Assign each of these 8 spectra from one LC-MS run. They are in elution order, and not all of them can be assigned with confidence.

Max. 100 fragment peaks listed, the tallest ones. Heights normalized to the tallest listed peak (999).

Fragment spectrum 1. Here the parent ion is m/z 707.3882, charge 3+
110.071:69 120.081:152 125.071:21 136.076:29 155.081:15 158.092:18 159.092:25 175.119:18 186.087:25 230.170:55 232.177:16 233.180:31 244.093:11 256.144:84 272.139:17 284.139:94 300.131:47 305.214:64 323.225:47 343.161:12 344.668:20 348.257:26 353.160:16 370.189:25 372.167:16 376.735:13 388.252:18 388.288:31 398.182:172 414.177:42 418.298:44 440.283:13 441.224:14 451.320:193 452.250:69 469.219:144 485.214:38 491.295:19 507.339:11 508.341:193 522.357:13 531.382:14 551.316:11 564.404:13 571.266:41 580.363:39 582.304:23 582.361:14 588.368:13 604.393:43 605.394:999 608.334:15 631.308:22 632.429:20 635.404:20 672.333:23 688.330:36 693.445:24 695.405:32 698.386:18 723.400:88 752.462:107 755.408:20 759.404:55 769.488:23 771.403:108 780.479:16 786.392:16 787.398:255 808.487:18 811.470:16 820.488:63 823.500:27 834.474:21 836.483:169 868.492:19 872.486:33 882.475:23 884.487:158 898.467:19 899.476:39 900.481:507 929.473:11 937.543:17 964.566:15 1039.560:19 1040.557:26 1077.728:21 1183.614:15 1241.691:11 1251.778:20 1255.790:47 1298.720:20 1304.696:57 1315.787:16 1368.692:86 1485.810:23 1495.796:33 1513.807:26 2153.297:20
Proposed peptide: [+304.2071]-M[+31.9898]YGVLPWNAFPGK[+304.2071] [very likely, 90%]
Molecular formula: C88[13C]14H152N18[15N]4O24S
Fragment ions: 120.081: imm F | 136.076: imm Y | 155.081: internal PG | 158.092: internal NA-CO | 159.092: imm W | 186.087: internal NA | 256.144: internal PW-CO | 284.139: internal PW | 305.214: tag ion | 372.167: internal WNA | 376.735: y4++ | 398.182: internal PWN | 451.320: y1 | 469.219: internal PWNA | 508.341: y2 | 588.368: y3-NH3 | 605.394: y3 | 631.308: b2 | 688.330: b3 | 752.462: y4 | 759.404: a4 | 787.398: b4 | 823.500: y5 | 872.486: a5 | 882.475: b5-H2O | 900.481: b5 | 937.543: y6 | 1183.614: b7 | 1368.692: b9

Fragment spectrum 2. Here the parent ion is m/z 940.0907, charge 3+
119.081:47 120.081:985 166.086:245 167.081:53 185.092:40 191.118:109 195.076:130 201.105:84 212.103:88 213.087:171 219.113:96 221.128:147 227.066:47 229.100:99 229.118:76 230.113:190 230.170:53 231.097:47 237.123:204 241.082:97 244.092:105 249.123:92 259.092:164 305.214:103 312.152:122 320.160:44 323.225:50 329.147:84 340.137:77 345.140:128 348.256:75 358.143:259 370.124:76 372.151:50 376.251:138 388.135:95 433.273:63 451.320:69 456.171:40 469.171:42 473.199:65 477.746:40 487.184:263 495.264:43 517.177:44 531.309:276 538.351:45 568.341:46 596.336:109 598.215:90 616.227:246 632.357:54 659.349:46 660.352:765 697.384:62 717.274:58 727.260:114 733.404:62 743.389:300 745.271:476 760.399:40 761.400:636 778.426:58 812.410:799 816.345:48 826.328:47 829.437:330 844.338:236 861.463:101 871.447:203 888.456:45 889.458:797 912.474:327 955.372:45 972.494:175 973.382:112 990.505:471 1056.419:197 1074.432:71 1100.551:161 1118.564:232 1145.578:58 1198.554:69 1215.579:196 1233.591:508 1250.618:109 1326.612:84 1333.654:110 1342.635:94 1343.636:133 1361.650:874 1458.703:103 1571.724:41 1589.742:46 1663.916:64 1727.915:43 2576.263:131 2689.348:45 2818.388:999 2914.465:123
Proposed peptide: [+304.2071]-PEETQTQDQPMEEEEVETFAF [very likely, 95%]
Molecular formula: C115[13C]7H181N25[15N]2O47S
Fragment ions: 120.081: imm F | 166.086: y1 | 201.105: internal PM-CO | 212.103: internal TQ-H2O | 213.087: internal ET-H2O | 219.113: y2-H2O | 221.128: internal TF-CO | 229.100: internal PM | 229.118: internal EV | 230.113: internal TQ | 231.097: internal ET | 237.123: y2 | 241.082: internal EE-H2O | 244.092: internal QD | 249.123: internal TF | 259.092: internal EE | 305.214: tag ion | 320.160: internal TFA | 345.140: internal TQD | 358.143: internal PME | 370.124: internal EEE-H2O | 372.151: internal QDQ | 388.135: internal EEE | 473.199: internal QTQD | 487.184: internal PMEE | 517.177: internal EEEE | 531.309: b2 | 616.227: internal PMEEE | 632.357: a3 | 660.352: b3 | 733.404: a4 | 743.389: b4-H2O | 745.271: internal PMEEEE | 761.400: b4 | 861.463: a5 | 871.447: b5-H2O | 889.458: b5 | 972.494: b6-H2O | 990.505: b6 | 1100.551: b7-H2O | 1118.564: b7 | 1215.579: b8-H2O | 1233.591: b8 | 1333.654: a9 | 1343.636: b9-H2O | 1361.650: b9 | 1458.703: b10 | 1571.724: b11-H2O | 1589.742: b11

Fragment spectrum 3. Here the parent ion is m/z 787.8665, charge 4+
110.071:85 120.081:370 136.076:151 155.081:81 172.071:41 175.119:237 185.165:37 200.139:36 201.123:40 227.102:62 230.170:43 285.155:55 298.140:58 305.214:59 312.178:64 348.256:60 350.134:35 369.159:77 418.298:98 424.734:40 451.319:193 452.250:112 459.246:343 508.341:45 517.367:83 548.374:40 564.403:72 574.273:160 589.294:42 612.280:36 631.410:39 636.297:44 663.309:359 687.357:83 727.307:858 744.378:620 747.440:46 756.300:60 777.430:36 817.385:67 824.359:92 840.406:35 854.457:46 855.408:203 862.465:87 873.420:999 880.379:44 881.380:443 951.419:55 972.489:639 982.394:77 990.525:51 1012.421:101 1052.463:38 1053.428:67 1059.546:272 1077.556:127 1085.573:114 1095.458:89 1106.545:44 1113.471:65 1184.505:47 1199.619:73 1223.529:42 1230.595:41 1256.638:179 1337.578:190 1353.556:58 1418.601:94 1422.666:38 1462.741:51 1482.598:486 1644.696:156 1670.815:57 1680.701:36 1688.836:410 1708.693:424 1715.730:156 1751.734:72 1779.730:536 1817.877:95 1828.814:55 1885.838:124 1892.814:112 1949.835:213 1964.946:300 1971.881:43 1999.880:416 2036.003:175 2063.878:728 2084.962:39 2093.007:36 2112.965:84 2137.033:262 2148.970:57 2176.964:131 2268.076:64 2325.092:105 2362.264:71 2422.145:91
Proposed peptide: [+304.2071]-M[+15.9949]C[+57.0215]DPGMTAFEPEALGNLVEGLDFHR and a sodium ion in place of a proton (+21.982 Da), position not fixed by the fragments [very likely, 90%]
Fragment ions: 110.071: imm H | 120.081: imm F | 155.081: internal PG | 172.071: internal GN | 175.119: y1 | 227.102: internal EP | 285.155: internal LGN | 305.214: tag ion | 312.178: y2 | 452.250: b1 | 459.246: y3 | 574.273: y4 | 612.280: b2 | 663.309: b3-CH4SO | 687.357: y5 | 727.307: b3 | 744.378: y6 | 817.385: b5-CH4SO | 824.359: b4 | 855.408: y7-H2O | 873.420: y7 | 881.380: b5 | 972.489: y8 | 1012.421: b6 | 1085.573: y9 | 1095.458: b7-H2O | 1113.471: b7 | 1184.505: b8 | 1199.619: y10 | 1256.638: y11 | 1644.696: b12-CH4SO | 1670.815: y15-H2O | 1680.701: a12 | 1688.836: y15 | 1708.693: b12 | 1715.730: b13-CH4SO | 1751.734: a13 | 1779.730: b13 | 1817.877: y16 | 1828.814: b14-CH4SO | 1885.838: b15-CH4SO | 1892.814: b14 | 1949.835: b15 | 1964.946: y17 | 1999.880: b16-CH4SO | 2063.878: b16 | 2112.965: b17-CH4SO | 2137.033: y19 | 2148.970: a17 | 2176.964: b17 | 2268.076: y20 | 2325.092: y21 | 2422.145: y22

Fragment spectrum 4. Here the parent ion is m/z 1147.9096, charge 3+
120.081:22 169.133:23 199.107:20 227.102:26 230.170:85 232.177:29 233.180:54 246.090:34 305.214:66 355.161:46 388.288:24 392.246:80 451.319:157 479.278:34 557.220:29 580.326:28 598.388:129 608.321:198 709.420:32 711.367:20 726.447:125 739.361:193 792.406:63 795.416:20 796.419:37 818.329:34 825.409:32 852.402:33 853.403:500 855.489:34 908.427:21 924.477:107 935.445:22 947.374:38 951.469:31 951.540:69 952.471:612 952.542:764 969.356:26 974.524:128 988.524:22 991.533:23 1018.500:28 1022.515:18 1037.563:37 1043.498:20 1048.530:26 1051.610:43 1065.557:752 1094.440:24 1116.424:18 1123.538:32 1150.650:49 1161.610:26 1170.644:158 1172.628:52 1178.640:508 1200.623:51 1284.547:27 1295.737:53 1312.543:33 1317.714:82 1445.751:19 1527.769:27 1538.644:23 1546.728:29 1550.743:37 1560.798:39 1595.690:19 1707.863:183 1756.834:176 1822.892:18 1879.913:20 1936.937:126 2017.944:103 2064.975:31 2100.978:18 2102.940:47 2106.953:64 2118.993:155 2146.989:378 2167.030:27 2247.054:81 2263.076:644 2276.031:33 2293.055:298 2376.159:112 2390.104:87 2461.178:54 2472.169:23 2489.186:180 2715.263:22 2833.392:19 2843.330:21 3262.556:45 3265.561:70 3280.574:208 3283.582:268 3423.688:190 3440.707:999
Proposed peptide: [+304.2071]-SSEMNVLIPTEGGDFNEFPVPEQFK[+304.2071] with a sodium ion in place of a proton (+21.982 Da); the site is not settled [very likely, 90%]
Fragment ions: 120.081: imm F | 199.107: internal PT | 227.102: internal PE | 246.090: internal MN | 305.214: tag ion | 355.161: internal PEQ | 392.246: b1 | 451.319: y1 | 479.278: b2 | 580.326: a3 | 598.388: y2 | 608.321: b3 | 709.420: y3-NH3 | 711.367: a4 | 726.447: y3 | 739.361: b4 | 825.409: a5 | 853.403: b5 | 855.489: y4 | 924.477: a6 | 935.445: b6-NH3 | 952.471: b6 | 952.542: y5 | 1037.563: a7 | 1048.530: b7-NH3 | 1051.610: y6 | 1065.557: b7 | 1123.538: y17-H2O++ | 1150.650: a8 | 1161.610: b8-NH3 | 1178.640: b8 | 1295.737: y8 | 1756.834: b14 | 1822.892: y12 | 1879.913: y13 | 1936.937: y14 | 2017.944: b16 | 2118.993: a17 | 2146.989: b17 | 2167.030: y16 | 2247.054: y17-NH3 | 2276.031: b18-H2O | 2472.169: b20-H2O

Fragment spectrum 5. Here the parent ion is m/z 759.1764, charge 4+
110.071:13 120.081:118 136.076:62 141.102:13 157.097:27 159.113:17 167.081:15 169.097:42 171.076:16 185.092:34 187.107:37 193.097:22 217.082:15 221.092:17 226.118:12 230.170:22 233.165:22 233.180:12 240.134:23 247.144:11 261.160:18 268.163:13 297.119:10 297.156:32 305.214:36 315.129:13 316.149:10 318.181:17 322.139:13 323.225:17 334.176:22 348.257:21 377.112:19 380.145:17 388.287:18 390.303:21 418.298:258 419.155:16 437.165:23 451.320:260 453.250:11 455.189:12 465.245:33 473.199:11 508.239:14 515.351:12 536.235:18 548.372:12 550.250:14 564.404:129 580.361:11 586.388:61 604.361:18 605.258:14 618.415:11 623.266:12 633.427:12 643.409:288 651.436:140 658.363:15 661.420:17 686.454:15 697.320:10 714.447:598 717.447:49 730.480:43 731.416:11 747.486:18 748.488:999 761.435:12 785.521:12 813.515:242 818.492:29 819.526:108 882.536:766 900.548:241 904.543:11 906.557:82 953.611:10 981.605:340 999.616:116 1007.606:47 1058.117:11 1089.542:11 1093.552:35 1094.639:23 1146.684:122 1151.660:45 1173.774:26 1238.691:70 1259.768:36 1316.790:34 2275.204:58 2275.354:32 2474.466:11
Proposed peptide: [+304.2071]-IPAGAVSVFLGYTDVSGSTSAPSLK[+304.2071] at M+1 [near certain, 99%]
Molecular formula: C125[13C]14H224N28[15N]4O42
Fragment ions: 120.081: imm F | 136.076: imm Y | 141.102: internal PA-CO | 157.097: internal PS-CO | 159.113: internal VS-CO | 167.081: internal PS-H2O | 169.097: internal PA | 185.092: internal PS | 187.107: internal VS | 193.097: internal GY-CO | 217.082: internal TD | 221.092: internal GY | 226.118: internal PAG | 233.165: internal FL-CO | 247.144: internal VF | 261.160: internal FL | 297.156: internal PAGA | 305.214: tag ion | 316.149: internal TDV | 318.181: internal FLG | 322.139: internal GYT | 334.176: internal SVF | 380.145: internal YTD | 390.303: a1 | 418.298: b1 | 437.165: internal GYTD | 451.320: y1 | 515.351: b2 | 564.404: y2 | 586.388: b3 | 633.427: y3-H2O | 643.409: b4 | 651.436: y3 | 686.454: a5 | 714.447: b5 | 730.480: y4-H2O | 748.488: y4 | 785.521: a6 | 813.515: b6 | 819.526: y5 | 882.536: b7-H2O | 900.548: b7 | 906.557: y6 | 981.605: b8-H2O | 999.616: b8 | 1007.606: y7 | 1094.639: y8 | 1146.684: b9 | 1151.660: y9 | 1238.691: y10 | 1259.768: b10 | 1316.790: b11

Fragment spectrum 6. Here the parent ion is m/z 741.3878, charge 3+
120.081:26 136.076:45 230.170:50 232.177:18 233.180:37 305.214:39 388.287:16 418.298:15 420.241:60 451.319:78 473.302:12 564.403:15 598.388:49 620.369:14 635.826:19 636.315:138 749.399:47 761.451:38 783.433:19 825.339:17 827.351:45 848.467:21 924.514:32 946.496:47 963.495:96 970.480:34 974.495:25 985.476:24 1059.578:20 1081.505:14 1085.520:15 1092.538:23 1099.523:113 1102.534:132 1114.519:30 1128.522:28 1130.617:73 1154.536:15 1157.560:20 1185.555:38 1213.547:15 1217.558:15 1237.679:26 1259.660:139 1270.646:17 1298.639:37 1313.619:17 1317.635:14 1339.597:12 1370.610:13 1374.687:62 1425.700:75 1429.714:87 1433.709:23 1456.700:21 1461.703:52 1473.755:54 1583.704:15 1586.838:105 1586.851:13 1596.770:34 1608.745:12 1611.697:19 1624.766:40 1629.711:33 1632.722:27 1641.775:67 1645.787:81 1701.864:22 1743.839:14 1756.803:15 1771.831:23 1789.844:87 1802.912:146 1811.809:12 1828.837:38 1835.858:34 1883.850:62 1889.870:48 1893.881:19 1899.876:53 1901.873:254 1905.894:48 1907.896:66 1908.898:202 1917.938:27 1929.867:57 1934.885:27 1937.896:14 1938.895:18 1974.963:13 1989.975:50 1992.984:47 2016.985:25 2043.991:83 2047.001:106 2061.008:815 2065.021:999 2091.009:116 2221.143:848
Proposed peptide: [+304.2071]-DTDIVDEAIYYFK[+304.2071] with a sodium ion in place of a proton (+21.982 Da); the site is not settled [very likely, 90%]
Fragment ions: 120.081: imm F | 136.076: imm Y | 305.214: tag ion | 420.241: b1 | 451.319: y1 | 598.388: y2 | 636.315: b3 | 749.399: b4 | 761.451: y3 | 848.467: b5 | 924.514: y4 | 963.495: b6 | 1114.519: b7 | 1157.560: a8 | 1185.555: b8 | 1259.660: y7 | 1270.646: a9 | 1298.639: b9 | 1374.687: y8 | 1433.709: a10 | 1461.703: b10 | 1473.755: y9 | 1586.838: y10 | 1596.770: a11 | 1624.766: b11 | 1701.864: y11 | 1743.839: a12 | 1771.831: b12 | 1802.912: y12

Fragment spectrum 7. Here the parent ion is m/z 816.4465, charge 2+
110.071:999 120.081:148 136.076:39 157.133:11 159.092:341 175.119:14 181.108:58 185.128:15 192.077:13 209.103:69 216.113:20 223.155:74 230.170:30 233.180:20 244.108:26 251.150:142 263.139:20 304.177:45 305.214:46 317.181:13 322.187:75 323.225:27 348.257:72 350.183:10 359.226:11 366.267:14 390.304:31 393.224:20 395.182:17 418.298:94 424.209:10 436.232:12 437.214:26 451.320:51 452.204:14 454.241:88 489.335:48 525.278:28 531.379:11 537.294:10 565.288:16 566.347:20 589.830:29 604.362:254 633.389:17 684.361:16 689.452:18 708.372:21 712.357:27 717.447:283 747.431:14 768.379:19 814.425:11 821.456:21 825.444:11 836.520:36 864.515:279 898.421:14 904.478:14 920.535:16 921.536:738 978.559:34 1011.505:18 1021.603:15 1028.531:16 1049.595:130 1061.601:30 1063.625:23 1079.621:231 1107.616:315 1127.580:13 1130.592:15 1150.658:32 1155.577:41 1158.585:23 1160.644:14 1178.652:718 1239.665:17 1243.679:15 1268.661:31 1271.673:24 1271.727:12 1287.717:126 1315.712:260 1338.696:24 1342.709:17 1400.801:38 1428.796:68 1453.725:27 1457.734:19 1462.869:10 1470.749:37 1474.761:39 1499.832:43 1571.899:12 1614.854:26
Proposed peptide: [+304.2071]-LADLFGWAHLAN [near certain, 99%]
Molecular formula: C71[13C]7H115N17[15N]2O19
Fragment ions: 110.071: imm H | 120.081: imm F | 157.133: internal LA-CO | 159.092: imm W | 181.108: internal AH-CO | 185.128: internal LA | 209.103: internal AH | 216.113: internal GW-CO | 223.155: internal HL-CO | 244.108: internal GW | 251.150: internal HL | 305.214: tag ion | 317.181: y3 | 322.187: internal AHL | 390.304: a1 | 393.224: internal AHLA | 395.182: internal WAH | 418.298: b1 | 436.232: y4-H2O | 437.214: y4-NH3 | 452.204: internal GWAH | 454.241: y4 | 489.335: b2 | 525.278: y5 | 604.362: b3 | 689.452: a4 | 717.447: b4 | 768.379: y7 | 836.520: a5 | 864.515: b5 | 898.421: y8-NH3 | 921.536: b6 | 1011.505: y9-NH3 | 1028.531: y9 | 1079.621: a7 | 1107.616: b7 | 1150.658: a8 | 1160.644: b8-H2O | 1178.652: b8 | 1287.717: a9 | 1315.712: b9 | 1400.801: a10 | 1428.796: b10 | 1499.832: b11

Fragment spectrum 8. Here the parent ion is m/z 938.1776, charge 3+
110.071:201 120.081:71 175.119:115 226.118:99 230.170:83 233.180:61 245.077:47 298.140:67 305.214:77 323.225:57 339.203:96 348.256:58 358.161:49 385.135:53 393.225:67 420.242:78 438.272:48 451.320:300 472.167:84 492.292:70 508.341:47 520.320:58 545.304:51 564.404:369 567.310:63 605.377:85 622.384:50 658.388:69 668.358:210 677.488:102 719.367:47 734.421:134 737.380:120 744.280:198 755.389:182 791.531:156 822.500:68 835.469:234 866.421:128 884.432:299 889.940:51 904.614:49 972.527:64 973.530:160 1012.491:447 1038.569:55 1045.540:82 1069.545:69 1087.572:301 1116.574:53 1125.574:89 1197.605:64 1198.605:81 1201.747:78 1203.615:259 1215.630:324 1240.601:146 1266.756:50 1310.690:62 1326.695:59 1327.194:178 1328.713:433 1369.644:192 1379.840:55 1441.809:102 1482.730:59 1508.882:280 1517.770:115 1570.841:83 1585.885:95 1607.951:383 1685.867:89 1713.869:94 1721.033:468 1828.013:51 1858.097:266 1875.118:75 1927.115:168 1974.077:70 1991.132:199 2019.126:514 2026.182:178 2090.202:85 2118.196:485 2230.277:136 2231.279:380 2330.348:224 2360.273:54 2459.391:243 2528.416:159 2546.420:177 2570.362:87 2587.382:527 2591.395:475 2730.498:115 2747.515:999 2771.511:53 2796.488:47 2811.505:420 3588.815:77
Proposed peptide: no reliable match

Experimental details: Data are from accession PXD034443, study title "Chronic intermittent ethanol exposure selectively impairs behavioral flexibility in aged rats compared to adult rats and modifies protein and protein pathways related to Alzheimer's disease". The sample under study is from Rattus norvegicus. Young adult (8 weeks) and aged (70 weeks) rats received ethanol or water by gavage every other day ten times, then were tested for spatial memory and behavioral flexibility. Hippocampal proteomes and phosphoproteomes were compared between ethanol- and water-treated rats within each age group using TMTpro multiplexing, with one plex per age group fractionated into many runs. Sample details: material: hippocampus; time: aged (70 weeks old at start); tmt mix: ethanol gavage and water gavage rats; fraction: 21. The protein sample was treated with trypsin for digestion. MS/MS acquired on Q Exactive HF.